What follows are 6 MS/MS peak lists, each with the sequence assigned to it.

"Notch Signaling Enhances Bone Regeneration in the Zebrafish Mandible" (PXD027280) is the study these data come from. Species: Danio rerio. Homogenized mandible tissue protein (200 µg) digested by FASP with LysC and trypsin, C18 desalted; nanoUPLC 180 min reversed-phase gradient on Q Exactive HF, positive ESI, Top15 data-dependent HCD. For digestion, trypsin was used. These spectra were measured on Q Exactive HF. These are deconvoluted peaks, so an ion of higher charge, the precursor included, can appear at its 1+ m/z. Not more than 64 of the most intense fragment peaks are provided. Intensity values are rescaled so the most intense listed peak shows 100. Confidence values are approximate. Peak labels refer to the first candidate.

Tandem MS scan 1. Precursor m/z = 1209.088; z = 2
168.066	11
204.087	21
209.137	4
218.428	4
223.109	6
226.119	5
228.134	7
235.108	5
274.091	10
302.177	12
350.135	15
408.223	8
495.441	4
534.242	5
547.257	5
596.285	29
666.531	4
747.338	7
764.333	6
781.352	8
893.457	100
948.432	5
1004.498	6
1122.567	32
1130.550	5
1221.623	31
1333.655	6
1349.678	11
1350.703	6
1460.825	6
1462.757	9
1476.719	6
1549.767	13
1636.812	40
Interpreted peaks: 226.119 is QP internal, 228.134 is NI internal, 235.108 is b2, 350.135 is b3, 408.223 is y3, 596.285 is y5, 764.333 is b7-17, 781.352 is b7, 893.457 is y8, 1004.498 is y9-17, 1122.567 is y10, 1221.623 is y11, 1349.678 is y12, 1462.757 is y13, 1636.812 is y15
Candidates, best first:
1. SFDFGNISSLQVTQPTVGMNFK - good
Protein match: Small ribosomal subunit protein eS17 (rps17, Q6P6F0)
Organism: Danio rerio

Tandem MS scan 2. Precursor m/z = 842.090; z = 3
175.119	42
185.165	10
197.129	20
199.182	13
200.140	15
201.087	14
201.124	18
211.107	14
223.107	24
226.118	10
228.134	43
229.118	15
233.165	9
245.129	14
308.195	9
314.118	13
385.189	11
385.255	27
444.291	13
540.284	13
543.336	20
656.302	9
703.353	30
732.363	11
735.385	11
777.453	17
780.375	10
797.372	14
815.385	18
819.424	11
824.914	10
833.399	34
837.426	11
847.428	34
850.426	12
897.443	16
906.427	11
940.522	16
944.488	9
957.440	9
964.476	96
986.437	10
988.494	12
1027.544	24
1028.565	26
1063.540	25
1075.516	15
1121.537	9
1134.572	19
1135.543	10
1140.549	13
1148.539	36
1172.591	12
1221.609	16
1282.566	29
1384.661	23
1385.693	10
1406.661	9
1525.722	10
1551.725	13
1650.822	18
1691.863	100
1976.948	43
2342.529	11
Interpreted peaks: 175.119 is y1, 308.195 is LPP internal, 385.255 is y3, 703.353 is y6, 815.385 is b9-18, 833.399 is b9, 837.426 is y15-18^2, 850.426 is y7, 964.476 is y8, 1063.540 is y9, 1134.572 is y10, 1221.609 is y11, 1384.661 is y12, 1691.863 is y15
Candidates, best first:
1. SSSNLSSGLPPLYSAVNFC[+57.0215]GTPLR - good
Protein match: WD repeat-containing protein 11 (wdr11, F1QEB7)
Organism: Danio rerio

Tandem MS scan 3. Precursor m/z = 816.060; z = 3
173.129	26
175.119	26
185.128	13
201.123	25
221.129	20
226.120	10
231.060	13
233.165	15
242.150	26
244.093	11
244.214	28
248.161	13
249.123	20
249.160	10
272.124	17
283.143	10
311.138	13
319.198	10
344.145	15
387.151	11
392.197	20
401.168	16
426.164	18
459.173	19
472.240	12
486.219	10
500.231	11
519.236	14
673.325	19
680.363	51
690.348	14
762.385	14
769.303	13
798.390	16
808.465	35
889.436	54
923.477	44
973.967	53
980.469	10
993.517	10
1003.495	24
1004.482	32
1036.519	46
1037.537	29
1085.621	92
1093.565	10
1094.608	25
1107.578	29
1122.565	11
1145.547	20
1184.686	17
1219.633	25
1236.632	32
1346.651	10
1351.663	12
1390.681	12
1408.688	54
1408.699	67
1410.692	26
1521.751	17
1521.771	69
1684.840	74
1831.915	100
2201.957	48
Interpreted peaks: 248.161 is y2, 272.124 is b3, 319.198 is y3, 344.145 is DDL internal, 387.151 is b4, 426.164 is DFY internal, 459.173 is DDLD internal, 472.240 is a5, 500.231 is b5, 680.363 is y6, 808.465 is y7, 923.477 is y8, 973.967 is y17^2, 1145.547 is y20^2, 1219.633 is y11-17, 1236.632 is y11, 1351.663 is y12, 1390.681 is y13-18, 1408.699 is y13, 1521.771 is y14, 1684.840 is y15, 1831.915 is y16
Candidates, best first:
1. GVDDLDFYIGDEAIDKPTYATK - firm
Protein match: Actin-related protein 3 (actr3, Q6PUQ3)
Organism: Danio rerio

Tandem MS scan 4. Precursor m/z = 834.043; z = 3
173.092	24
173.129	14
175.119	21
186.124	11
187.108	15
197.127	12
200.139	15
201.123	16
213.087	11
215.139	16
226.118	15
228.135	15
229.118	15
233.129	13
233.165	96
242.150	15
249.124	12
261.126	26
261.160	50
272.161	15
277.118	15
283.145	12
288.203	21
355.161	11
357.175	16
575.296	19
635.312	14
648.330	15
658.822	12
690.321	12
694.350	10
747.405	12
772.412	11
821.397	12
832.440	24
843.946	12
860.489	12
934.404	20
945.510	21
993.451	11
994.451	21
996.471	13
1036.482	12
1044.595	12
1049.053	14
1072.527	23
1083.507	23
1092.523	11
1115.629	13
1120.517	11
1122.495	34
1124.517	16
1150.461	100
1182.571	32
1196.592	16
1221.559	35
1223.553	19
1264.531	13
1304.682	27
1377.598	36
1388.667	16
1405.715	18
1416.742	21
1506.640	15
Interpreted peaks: 233.165 is a2, 261.160 is b2, 357.175 is ENL internal, 575.296 is y5, 690.321 is y6, 934.404 is y8, 1150.461 is y10, 1377.598 is y12, 1506.640 is y13
Candidates, best first:
1. FLFETENLENITDDEDHSGFK - good
Protein match: Xin actin-binding repeat-containing 2a (xirp2a, F8W4U4)
Organism: Danio rerio

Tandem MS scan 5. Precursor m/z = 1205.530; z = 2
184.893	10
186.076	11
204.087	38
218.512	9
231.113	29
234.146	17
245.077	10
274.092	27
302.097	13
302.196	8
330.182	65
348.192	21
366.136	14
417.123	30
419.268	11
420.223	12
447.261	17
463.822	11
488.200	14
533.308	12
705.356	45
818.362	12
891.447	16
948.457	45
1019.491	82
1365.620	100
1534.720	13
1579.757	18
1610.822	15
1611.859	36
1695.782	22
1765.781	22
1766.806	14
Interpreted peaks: 234.146 is y2, 245.077 is ED internal, 302.097 is b3, 417.123 is b4, 420.223 is y3, 533.308 is y4, 705.356 is y6, 948.457 is y8, 1019.491 is y9, 1365.620 is y12, 1579.757 is y14
Candidates, best first:
1. DGEDVEADTIC[+57.0215]SVAGWGDLWSK - firm
Protein match: Granzyme-like protein 1 (si:dkey-21e2.4, A0A8M9PSZ8)
Organism: Danio rerio

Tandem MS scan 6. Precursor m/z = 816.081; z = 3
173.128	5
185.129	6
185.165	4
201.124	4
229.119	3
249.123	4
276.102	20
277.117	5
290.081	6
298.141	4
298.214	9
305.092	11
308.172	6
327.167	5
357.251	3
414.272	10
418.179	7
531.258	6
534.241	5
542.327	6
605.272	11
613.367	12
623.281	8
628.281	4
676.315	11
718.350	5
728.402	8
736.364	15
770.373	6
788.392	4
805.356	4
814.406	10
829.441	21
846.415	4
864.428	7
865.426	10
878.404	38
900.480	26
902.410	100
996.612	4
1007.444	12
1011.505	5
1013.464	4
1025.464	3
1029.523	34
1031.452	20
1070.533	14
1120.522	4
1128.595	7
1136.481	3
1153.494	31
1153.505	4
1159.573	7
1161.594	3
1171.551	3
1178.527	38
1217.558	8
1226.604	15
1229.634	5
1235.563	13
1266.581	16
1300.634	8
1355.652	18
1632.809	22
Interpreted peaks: 298.141 is PAE internal, 305.092 is b3, 357.251 is y3, 414.272 is y4, 418.179 is b4, 531.258 is b5, 542.327 is y6, 613.367 is y7, 628.281 is b6-17, 728.402 is y8, 829.441 is y9, 900.480 is y10, 1011.505 is y11-18, 1029.523 is y11, 1070.533 is b10, 1128.595 is y12, 1229.634 is y13, 1300.634 is b12-18
Candidates, best first:
1. SGC[+57.0215]IINKPAEFTVEATDAGAGPLK - firm
Protein match: Filamin-B isoform X1 (flnba, A0AC58GU10)
Organism: Danio rerio